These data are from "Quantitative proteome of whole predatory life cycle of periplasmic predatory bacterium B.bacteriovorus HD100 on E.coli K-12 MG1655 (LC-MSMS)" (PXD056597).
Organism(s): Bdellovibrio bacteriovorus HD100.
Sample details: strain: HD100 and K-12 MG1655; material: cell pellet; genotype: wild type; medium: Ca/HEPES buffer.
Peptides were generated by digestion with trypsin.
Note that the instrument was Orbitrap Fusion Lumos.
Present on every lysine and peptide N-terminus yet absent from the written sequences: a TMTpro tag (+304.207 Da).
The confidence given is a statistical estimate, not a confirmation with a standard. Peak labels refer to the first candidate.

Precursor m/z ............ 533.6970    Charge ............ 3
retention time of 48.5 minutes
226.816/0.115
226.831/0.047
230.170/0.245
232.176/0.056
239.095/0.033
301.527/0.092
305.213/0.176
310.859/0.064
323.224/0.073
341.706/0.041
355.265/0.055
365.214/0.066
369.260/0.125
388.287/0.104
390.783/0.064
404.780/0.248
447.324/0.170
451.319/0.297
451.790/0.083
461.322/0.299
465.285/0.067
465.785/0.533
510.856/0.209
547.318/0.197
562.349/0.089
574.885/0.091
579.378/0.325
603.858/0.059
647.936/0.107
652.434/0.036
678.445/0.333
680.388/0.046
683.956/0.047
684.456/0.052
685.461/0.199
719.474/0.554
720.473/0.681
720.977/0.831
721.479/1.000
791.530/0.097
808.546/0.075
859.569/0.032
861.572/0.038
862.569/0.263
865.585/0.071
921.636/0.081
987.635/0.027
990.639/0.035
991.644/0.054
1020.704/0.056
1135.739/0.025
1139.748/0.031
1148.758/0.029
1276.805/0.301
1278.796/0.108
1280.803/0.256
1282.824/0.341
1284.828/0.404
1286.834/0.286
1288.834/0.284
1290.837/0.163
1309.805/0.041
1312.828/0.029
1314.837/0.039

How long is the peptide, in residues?
7 amino acid residues.

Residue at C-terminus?
It is lysine (K).

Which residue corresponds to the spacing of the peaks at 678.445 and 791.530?
Spacing 113.085 -> leucine or isoleucine (L/I), residue mass 113.084.

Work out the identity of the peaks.
451.319: y1 | 678.445: y4 | 791.530: y5 | 862.569: y6 | 369.260: b1^2 | 808.546: b2 | 404.780: b2^2 | 921.636: b3 | 461.322: b3^2 | 1148.758: b6 | 574.885: b6^2 | 305.213: tag ion

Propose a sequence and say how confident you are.
KALAGVK (confidence 85%)

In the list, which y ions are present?
y1, y4, y5 and y6.

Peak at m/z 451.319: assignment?
The ion observed at m/z 451.319 is y1. It represents the last residue (K), charge 1+.